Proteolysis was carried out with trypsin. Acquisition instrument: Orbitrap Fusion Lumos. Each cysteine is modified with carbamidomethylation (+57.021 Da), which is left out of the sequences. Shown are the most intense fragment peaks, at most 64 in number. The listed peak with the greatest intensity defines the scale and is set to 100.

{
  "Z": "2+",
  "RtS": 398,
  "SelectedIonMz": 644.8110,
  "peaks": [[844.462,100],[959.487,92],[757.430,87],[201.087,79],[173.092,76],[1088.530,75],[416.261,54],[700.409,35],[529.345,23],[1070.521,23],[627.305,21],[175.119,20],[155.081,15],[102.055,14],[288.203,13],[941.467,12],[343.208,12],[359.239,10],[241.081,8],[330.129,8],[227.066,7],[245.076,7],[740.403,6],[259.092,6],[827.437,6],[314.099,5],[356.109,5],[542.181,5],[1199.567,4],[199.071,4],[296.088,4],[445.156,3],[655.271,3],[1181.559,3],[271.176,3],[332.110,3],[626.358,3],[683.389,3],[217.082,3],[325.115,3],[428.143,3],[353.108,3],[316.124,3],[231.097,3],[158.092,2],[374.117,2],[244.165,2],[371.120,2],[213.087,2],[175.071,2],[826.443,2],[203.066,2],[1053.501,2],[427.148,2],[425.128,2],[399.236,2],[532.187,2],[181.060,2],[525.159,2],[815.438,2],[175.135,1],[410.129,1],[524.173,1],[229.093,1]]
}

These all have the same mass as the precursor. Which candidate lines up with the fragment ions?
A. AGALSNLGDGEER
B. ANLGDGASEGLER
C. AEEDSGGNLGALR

Which one? C, AEEDSGGNLGALR.

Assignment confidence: confident, 99%
Marked peaks:
- 175.12: y1
- 288.20: y2
- 359.24: y3
- 416.26: y4
- 529.35: y5
- 700.41: y7
- 757.43: y8
- 844.46: y9
- 959.49: y10
- 1088.53: y11
- 201.09: b2
- 330.13: b3
- 445.16: b4
- 532.19: b5
- 158.09: y1-NH3
- 271.18: y2-NH3
- 399.24: y4-NH3
- 626.36: y6-NH3
- 740.40: y8-NH3
- 827.44: y9-NH3
- 1070.52: y11-H2O
- 1199.57: y12-H2O
- 427.15: b4-H2O
- 173.09: a2
- 175.07: int DS-CO
- 203.07: int DS
- 217.08: int ED-CO
- 227.07: int ED-H2O
- 229.09: int GGN
- 231.10: int EE-CO
- 241.08: int EE-H2O
- 245.08: int ED
- 259.09: int EE
- 314.10: int EDS-H2O
- 316.12: int SGGN
- 332.11: int EDS
- 356.11: int EED-H2O
- 374.12: int EED
- 102.06: immonium E